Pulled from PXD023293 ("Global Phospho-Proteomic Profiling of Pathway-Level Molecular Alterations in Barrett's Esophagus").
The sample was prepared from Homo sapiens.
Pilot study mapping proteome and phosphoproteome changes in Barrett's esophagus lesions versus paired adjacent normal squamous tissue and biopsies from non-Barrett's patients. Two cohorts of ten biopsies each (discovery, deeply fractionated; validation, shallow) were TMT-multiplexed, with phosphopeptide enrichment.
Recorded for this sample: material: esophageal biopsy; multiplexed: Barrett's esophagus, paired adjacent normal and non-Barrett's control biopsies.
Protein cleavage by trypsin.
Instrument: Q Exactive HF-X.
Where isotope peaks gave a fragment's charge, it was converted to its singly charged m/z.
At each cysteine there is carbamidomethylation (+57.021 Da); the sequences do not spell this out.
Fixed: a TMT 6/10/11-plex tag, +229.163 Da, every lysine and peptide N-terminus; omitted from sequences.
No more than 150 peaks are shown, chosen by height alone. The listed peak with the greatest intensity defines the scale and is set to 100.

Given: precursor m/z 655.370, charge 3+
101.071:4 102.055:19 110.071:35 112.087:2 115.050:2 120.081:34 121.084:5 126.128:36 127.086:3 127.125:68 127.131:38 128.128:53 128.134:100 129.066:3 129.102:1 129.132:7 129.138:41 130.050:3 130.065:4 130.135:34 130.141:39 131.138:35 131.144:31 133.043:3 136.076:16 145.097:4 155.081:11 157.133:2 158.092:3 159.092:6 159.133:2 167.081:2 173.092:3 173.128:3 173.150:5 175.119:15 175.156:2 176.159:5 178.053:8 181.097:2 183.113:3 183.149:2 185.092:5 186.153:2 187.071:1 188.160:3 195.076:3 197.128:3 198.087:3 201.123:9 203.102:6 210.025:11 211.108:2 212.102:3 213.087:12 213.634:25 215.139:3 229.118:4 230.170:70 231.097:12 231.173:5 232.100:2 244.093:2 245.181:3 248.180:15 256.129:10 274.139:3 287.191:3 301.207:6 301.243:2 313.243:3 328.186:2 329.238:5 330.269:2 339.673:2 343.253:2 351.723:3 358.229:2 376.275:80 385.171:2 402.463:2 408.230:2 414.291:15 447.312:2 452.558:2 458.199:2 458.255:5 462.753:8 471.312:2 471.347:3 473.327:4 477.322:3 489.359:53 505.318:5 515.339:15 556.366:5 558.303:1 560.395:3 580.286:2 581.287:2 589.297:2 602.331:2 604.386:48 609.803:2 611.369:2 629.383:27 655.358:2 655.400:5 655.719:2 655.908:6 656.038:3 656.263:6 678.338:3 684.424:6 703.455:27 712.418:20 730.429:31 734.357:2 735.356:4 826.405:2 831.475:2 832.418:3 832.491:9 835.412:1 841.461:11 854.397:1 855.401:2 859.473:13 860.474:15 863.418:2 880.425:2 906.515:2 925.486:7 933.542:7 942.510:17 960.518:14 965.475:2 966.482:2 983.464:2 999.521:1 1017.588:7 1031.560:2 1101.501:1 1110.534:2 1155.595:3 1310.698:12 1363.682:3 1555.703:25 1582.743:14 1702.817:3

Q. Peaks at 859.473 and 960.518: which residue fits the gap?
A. Observed difference: 101.045. Matching residue: threonine (T). Residue mass: 101.048.

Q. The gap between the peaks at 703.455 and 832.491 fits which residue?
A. The spacing of 129.036 matches glutamate (E), whose residue mass is 129.043.

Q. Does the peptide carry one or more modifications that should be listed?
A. Nope.

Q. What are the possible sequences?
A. ALTNTETATEVDIK (0.99)

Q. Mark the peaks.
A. {"102.06": "immonium E", "126.13": "reporter", "127.13": "reporter", "127.13": "reporter", "128.13": "reporter", "128.13": "reporter", "129.13": "reporter", "129.14": "reporter", "130.14": "reporter", "130.14": "reporter", "131.14": "reporter", "131.14": "reporter", "145.10": "internal TA-28", "155.08": "internal TA-18", "173.09": "internal TA", "197.13": "internal LT-18", "201.12": "internal EV-28", "203.10": "internal TE-28", "211.11": "internal EV-18", "213.09": "internal TE-18", "215.14": "internal LT", "229.12": "internal EV", "230.17": "whole tag", "231.10": "internal TE", "231.17": "whole tag 13C", "232.10": "internal TE 13C", "245.18": "y2^2", "256.13": "internal TAT-18", "274.14": "internal TAT", "301.21": "b1", "328.19": "internal VDI", "376.28": "y1", "414.29": "b2", "471.35": "y2-18", "489.36": "y2", "515.34": "b3", "604.39": "y3", "611.37": "b4-18", "629.38": "b4", "703.46": "y4", "712.42": "b5-18", "730.43": "b5", "831.48": "a6", "832.49": "y5", "841.46": "b6-18", "859.47": "b6", "933.54": "y6", "942.51": "b7-18", "960.52": "b7", "1031.56": "b8"}